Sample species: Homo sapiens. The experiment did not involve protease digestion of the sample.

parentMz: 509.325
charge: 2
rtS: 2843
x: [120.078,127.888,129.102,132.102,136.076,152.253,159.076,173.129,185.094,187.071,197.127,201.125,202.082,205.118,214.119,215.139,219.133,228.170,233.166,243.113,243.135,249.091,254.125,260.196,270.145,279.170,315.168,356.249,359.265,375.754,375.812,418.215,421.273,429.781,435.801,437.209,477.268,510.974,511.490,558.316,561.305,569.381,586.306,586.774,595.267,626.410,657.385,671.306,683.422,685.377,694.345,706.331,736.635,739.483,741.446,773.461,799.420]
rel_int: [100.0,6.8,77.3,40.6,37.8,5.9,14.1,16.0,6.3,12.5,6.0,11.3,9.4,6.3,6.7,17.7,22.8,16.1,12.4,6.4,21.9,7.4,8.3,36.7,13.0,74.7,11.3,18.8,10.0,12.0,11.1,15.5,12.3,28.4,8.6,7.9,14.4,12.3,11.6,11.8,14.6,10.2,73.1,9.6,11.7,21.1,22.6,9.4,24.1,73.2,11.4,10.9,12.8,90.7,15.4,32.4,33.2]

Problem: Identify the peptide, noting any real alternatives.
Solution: KVKNVGIFL (prob. 99%)

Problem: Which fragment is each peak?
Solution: 132.102 is y1; 279.170 is y2; 228.170 is b2; 569.381 is b5; 739.483 is b7; 773.461 is y7-NH3